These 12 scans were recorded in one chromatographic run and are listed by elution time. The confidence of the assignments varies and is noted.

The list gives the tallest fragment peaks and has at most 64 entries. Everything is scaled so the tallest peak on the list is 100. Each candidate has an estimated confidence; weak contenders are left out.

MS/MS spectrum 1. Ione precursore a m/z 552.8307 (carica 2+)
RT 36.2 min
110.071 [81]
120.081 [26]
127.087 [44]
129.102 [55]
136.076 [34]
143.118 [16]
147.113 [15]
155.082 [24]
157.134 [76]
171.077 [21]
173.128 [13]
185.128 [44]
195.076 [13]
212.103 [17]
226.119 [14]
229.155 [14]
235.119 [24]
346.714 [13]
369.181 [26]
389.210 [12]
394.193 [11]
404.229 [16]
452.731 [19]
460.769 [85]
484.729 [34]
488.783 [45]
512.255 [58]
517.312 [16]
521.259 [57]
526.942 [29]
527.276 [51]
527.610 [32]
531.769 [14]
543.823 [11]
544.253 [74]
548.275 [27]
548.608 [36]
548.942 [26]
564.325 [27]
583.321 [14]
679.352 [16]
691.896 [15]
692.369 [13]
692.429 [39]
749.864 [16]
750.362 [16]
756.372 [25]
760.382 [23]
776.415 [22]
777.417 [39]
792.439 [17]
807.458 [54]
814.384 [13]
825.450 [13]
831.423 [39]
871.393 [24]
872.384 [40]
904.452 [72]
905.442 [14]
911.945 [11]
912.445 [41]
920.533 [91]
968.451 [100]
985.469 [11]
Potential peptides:
1) AILDKNFRK	0.99
Peak identities:
- 920.533: y7
- 460.769: y7++
- 157.134: a2
- 129.102: y1-H2O
- 185.128: b2
- 564.325: y4
- 120.081: immonium F
- 404.229: y6++
- 517.312: y8++
- 147.113: y1
- 346.714: y5++
- 543.823: prec-H2O++

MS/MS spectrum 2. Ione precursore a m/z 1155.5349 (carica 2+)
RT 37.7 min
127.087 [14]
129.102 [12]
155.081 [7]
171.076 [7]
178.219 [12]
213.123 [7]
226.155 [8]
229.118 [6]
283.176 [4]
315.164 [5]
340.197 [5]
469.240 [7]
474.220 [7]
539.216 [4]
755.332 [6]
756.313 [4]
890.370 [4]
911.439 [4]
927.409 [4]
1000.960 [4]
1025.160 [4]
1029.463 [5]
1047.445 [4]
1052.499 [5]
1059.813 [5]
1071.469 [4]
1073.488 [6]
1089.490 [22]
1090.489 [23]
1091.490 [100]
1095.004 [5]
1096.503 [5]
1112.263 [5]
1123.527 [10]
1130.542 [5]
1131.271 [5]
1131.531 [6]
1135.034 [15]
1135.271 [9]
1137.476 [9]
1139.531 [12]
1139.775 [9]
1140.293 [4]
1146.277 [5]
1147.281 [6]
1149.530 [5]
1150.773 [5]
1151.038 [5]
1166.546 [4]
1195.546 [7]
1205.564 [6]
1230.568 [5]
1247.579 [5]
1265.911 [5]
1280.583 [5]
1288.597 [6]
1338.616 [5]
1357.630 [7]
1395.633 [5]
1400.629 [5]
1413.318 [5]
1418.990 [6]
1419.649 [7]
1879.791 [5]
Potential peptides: no confident match

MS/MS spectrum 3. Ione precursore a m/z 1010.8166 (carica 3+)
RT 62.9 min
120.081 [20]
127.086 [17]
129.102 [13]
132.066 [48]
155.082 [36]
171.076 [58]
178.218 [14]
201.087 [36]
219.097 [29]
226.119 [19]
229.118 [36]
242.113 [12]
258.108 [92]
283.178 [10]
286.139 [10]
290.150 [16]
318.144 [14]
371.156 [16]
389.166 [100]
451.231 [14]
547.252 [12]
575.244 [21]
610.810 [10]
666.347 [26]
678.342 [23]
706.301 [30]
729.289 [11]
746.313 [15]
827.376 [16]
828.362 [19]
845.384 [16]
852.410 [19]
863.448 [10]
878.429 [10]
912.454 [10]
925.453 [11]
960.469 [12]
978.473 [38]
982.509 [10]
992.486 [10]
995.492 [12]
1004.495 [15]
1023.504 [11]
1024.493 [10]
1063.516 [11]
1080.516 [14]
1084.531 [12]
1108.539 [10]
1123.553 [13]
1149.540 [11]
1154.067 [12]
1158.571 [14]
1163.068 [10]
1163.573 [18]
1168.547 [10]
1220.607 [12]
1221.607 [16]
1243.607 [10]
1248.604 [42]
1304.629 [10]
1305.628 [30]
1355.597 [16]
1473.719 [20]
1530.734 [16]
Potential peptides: no confident match

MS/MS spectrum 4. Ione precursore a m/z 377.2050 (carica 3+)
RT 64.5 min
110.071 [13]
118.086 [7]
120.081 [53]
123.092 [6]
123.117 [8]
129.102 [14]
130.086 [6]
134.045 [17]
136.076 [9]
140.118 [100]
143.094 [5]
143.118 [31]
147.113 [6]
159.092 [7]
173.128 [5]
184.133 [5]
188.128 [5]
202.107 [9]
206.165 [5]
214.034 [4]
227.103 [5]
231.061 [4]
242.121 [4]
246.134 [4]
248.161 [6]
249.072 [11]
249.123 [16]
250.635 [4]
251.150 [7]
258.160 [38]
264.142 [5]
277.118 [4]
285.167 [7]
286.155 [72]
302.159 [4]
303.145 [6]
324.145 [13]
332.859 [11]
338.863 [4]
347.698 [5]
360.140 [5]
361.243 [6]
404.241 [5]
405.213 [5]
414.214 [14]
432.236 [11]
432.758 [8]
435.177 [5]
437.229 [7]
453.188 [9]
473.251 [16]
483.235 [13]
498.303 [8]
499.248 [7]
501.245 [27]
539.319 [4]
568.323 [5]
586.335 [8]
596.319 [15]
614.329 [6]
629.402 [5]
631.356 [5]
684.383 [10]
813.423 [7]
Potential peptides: no confident match

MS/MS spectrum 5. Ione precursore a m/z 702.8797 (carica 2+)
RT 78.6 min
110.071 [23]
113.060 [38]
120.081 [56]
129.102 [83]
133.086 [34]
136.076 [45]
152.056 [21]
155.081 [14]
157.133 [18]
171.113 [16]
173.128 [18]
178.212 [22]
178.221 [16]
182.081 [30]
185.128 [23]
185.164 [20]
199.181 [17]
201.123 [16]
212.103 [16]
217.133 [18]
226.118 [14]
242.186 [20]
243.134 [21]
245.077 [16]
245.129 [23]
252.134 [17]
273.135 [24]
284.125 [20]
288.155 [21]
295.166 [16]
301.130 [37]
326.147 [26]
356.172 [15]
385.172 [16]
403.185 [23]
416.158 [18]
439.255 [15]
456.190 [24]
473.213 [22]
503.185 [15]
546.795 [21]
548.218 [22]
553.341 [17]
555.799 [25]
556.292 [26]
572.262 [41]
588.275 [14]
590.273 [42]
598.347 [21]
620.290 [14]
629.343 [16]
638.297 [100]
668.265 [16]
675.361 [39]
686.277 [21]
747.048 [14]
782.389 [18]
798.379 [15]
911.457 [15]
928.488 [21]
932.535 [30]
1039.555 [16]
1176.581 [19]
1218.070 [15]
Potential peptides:
1) FPNNPVELKALY	0.95
Peak identities:
- 120.081: immonium F
- 136.076: immonium Y
- 182.081: y1
- 932.535: y8
- 326.147: internal-PNN
- 555.799: b10++
- 456.190: b4-NH3
- 245.129: b2
- 473.213: b4
- 546.795: b10-H2O++
- 217.133: a2
- 295.166: y2
- 629.343: y11++
- 1039.555: b9
- 439.255: internal-PVEL
- 911.457: b8
- 798.379: b7

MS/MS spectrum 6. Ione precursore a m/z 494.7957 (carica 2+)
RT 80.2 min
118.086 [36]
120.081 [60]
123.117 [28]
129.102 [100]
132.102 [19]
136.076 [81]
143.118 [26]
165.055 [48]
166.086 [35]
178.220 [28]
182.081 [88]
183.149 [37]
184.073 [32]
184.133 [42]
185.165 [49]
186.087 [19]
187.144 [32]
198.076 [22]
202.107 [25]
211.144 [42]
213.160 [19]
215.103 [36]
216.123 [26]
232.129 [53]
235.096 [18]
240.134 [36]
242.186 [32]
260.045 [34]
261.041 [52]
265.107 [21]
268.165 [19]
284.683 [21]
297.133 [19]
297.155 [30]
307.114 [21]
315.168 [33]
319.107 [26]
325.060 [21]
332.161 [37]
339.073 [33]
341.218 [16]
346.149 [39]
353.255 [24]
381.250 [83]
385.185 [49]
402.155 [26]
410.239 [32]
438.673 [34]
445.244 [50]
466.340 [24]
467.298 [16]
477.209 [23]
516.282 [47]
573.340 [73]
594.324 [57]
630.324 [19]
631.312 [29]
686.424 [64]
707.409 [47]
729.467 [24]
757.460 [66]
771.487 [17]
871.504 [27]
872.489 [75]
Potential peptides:
1) KLPSFLANV	0.90
Peak identities:
- 573.340: b5
- 757.460: b7
- 686.424: b6
- 120.081: immonium F
- 232.129: y2
- 215.103: y2-NH3
- 118.086: y1
- 242.186: b2
- 871.504: b8
- 729.467: a7

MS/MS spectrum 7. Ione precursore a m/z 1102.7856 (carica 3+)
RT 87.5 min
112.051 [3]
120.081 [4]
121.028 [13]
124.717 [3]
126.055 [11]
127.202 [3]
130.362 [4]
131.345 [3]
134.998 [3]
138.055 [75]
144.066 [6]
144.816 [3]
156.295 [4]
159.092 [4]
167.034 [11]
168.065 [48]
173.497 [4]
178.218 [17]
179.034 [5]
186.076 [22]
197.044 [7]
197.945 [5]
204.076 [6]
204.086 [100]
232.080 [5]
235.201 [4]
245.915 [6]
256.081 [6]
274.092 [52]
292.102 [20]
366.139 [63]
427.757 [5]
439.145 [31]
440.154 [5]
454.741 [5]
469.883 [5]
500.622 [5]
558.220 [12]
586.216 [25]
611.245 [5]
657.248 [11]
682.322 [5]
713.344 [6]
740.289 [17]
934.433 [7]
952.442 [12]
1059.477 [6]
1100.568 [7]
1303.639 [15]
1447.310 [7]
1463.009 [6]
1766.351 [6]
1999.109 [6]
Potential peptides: none found

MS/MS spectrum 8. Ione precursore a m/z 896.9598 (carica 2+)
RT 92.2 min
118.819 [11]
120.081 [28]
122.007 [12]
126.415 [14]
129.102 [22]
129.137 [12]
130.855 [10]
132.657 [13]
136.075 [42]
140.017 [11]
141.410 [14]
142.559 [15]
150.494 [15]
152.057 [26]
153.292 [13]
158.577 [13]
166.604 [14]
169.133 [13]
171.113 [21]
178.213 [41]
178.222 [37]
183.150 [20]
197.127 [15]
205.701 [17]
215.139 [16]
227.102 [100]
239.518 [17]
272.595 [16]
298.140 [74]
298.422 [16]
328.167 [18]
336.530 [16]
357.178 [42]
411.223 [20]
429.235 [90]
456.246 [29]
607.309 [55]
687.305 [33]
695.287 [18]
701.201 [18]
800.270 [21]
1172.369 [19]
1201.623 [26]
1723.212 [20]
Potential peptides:
1) VAGEVVFNTGLGGYPEAI	0.90
Peak identities:
- 429.235: y4
- 298.140: internal-PEA
- 357.178: b4
- 136.075: immonium Y
- 456.246: b5
- 120.081: immonium F
- 1201.623: b13
- 171.113: b2
- 411.223: y4-H2O

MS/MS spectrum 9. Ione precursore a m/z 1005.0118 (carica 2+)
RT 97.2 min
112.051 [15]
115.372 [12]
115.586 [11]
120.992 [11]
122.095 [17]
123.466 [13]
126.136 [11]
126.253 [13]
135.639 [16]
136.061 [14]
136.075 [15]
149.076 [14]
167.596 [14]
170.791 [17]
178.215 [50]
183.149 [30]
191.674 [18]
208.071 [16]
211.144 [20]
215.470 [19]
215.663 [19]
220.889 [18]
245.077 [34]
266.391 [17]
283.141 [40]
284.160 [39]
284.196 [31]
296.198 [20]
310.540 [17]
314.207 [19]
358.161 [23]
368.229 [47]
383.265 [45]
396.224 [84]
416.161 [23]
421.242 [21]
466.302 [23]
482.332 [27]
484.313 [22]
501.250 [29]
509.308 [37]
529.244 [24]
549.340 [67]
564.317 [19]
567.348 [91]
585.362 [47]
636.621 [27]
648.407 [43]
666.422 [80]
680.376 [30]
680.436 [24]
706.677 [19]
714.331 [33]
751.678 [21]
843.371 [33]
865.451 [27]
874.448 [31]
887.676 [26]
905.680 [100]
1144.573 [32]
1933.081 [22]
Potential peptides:
1) ANPIIGNGGAPDTTALDELGL	0.90
Peak identities:
- 396.224: b4
- 368.229: a4
- 283.141: b3
- 509.308: b5
- 1144.573: y11
- 284.196: y3-H2O
- 680.376: b7
- 865.451: b10

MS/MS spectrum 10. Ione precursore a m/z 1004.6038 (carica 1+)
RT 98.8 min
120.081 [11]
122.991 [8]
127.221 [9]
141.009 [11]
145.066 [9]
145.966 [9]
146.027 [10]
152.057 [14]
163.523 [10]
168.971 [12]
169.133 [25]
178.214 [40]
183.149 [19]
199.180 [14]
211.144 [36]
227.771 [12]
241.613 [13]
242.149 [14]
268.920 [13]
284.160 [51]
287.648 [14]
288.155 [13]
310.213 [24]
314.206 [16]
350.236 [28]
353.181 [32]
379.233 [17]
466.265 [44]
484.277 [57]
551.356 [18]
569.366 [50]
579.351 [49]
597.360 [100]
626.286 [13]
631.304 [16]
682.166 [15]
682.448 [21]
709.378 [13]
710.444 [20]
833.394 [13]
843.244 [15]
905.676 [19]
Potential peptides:
1) LPVSSLLLY	0.90
Peak identities:
- 597.360: b6
- 484.277: b5
- 284.160: internal-PVS
- 569.366: a6
- 579.351: b6-H2O
- 466.265: b5-H2O
- 211.144: b2
- 310.213: b3
- 682.448: a7
- 710.444: b7
- 183.149: a2
- 379.233: b4-H2O
- 314.206: internal-SLL
- 288.155: internal-SSL

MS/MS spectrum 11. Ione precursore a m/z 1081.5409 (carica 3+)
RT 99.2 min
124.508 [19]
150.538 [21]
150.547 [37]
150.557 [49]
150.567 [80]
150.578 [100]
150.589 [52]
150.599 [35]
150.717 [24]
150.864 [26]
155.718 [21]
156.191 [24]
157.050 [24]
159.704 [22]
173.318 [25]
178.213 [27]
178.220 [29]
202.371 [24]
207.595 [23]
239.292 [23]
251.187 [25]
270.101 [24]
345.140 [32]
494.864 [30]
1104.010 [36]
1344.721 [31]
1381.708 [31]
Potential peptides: not identified

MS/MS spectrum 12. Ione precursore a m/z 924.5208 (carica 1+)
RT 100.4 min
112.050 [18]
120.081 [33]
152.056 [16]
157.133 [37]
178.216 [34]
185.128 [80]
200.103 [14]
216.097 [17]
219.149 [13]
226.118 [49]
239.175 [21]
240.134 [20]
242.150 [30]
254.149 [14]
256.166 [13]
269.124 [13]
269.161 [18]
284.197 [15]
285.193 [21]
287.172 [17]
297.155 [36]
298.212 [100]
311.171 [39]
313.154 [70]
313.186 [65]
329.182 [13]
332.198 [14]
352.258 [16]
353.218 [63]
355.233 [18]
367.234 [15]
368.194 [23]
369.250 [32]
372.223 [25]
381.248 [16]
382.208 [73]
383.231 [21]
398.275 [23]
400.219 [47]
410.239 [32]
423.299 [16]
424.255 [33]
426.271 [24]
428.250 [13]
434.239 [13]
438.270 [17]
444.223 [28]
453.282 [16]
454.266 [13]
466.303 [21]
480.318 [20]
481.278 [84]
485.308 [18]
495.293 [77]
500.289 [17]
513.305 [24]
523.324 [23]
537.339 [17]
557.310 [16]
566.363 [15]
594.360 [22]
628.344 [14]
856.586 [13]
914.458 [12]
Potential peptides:
1) ALIAGSVFF	0.95
Peak identities:
- 298.212: b3
- 185.128: b2
- 495.293: b6-H2O
- 313.154: y2
- 157.133: a2
- 120.081: immonium F
- 369.250: b4
- 242.150: internal-IAG
- 426.271: b5
- 513.305: b6
- 398.275: a5
- 594.360: b7-H2O
- 485.308: a6
- 355.233: internal-LIAG
- 216.097: internal-AGS
- 329.182: internal-IAGS

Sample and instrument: Species: Homo sapiens. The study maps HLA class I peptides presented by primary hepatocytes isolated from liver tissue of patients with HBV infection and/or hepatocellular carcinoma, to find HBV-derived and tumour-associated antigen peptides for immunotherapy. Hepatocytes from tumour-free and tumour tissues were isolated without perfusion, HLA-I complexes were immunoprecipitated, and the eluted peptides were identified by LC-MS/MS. Recorded for this sample: extract: HLA-I bound peptides (immunoprecipitation). Which protease was used? None; the peptides were measured undigested. Spectra were acquired by HCD fragmentation; the instrument was Orbitrap Fusion Lumos.